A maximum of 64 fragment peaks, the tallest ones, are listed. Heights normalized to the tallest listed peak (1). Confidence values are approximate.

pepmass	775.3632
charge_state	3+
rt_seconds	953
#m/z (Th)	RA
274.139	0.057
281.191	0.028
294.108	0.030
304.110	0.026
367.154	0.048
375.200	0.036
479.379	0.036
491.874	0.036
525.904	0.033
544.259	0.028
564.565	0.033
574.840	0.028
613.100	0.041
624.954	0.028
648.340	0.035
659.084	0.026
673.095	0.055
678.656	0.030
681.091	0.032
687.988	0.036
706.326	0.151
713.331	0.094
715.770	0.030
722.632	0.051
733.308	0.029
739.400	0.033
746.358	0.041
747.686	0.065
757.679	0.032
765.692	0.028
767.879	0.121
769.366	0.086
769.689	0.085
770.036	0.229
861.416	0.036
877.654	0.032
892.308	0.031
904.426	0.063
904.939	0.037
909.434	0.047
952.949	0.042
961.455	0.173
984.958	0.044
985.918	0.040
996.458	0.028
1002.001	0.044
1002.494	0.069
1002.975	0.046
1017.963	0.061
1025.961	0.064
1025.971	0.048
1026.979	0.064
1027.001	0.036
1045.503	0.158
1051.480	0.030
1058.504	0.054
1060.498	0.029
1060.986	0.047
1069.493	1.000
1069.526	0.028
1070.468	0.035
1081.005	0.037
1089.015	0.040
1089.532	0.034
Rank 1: SVSENSWSNFKSKHPSSISSE - 99%
Precursor error: -1.7 ppm | Share of listed intensity explained: 54% | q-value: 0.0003 | Protein's organism: Mus musculus | Measured neutral mass: 2323.068 Da
Peak annotations: 274.139 b3, 304.110 y3-H2O, 706.326 y7, 713.331 y19+++, 746.358 y20+++, 767.879 y14++, 769.366 p-H2O+++, 769.689 p-NH3+++, 904.426 y16++, 952.949 y17-NH3++, 961.455 y17++, 1025.971 y18++, 1045.503 b19++, 1058.504 y10, 1060.498 y19-H2O++, 1060.986 y19-NH3++, 1069.493 y19++, 1089.015 b20++

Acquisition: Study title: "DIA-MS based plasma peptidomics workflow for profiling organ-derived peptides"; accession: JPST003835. Taxon: Mus musculus. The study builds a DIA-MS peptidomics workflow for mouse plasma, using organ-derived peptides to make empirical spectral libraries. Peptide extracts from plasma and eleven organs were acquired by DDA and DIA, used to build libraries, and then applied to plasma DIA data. Sample details: material: muscle; extract: endogenous peptide extract. The samples were not digested with a protease. MS/MS acquired on timsTOF HT.